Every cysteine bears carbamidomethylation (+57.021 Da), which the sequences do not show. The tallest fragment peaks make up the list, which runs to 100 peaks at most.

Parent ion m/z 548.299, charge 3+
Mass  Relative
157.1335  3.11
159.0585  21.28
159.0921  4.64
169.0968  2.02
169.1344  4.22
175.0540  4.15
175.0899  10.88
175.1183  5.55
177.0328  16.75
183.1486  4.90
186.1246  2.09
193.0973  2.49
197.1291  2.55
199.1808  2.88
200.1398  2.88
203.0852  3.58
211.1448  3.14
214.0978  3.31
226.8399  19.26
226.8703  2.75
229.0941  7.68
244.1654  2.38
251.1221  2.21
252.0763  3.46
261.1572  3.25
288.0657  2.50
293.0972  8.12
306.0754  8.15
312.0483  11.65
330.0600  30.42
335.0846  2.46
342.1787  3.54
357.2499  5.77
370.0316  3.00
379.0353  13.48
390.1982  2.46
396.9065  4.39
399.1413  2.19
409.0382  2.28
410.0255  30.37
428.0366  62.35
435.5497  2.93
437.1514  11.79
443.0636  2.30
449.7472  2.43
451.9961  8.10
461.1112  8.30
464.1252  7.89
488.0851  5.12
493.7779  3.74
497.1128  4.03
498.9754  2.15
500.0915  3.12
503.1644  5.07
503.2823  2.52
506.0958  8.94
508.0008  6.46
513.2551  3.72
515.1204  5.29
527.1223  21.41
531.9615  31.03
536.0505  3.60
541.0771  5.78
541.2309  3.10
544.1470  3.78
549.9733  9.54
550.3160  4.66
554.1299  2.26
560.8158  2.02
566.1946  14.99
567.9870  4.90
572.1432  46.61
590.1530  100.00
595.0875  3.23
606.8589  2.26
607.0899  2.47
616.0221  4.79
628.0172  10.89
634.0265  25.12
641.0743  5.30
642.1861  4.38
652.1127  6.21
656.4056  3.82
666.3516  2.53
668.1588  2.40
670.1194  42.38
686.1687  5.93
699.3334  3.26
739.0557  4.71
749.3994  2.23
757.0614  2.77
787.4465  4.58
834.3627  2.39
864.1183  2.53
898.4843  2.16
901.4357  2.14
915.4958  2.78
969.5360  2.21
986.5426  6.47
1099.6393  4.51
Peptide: AMNNILAQMNGKPLK
Certainty: fairly high
PTMs: none; Molecular formula: C70H123N21O20S2; Monoisotopic mass: 1641.8695 Da; Cleavages seen: 8 of 14; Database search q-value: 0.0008; Protein's organism: Escherichia coli; Cleavage: one end was not made by the enzyme
Assigned peaks: a2 175.0899, b2 203.0852, y3 357.2499, y8-NH3++ 449.7472, y9++ 493.7779, y10++ 550.3160, y11++ 606.8589, y6 656.4056, y7 787.4465, y8-NH3 898.4843, y8 915.4958, y9 986.5426, y10 1099.6393

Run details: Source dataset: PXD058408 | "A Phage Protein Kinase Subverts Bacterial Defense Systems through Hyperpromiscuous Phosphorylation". Species of origin: Escherichia coli. Sample details: material: cells. The proteins had been digested by trypsin. Fragmentation technique: HCD.